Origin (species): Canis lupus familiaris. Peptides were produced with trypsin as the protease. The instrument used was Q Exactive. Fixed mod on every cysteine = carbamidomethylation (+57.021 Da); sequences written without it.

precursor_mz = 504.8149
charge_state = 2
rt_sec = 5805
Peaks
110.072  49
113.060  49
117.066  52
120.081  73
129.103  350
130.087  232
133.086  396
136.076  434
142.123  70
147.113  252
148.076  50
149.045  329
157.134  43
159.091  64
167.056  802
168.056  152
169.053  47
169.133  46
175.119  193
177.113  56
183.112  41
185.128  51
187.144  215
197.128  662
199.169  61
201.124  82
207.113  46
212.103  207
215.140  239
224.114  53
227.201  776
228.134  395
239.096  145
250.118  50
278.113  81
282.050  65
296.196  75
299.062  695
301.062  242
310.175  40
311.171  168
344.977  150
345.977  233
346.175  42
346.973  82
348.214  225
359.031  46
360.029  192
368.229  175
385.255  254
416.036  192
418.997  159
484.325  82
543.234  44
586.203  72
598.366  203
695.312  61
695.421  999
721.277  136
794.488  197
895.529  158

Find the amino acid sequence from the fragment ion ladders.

The neutral mass calculated from the precursor m/z 504.8149 and charge 2+ is 1007.615 Da.

In the y series, reading runs from the C-terminus and begins at water plus a proton (19.018):
y1 175.119: +156.101 = R
y3 385.255: +210.136 = a gap that fits L/I + P (order open)
y4 484.325: +99.070 = V
y5 598.366: +114.041 = N
y6 695.421: +97.055 = P
y7 794.488: +99.067 = V
y8 895.529: +101.041 = T
Mass difference, last y ion to MH+: 113.09 = L/I

From these steps alone: LTVPNV[210.136]R. L stands for leucine or isoleucine, which have the same mass.

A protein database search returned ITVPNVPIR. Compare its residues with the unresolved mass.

- PI: calculated 210.137, observed 210.136
Peptide mass: 1007.613 Da (calculated).

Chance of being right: 0.99
Fragment ions: y1 = 175.119, a2 = 187.144, b2-H2O = 197.128, b2 = 215.140, b3-H2O = 296.196, VPN internal = 311.171, y6++ = 348.214, y3-NH3 = 368.229, y3 = 385.255, y4 = 484.325, y5 = 598.366, y6 = 695.421, y7 = 794.488, y8 = 895.529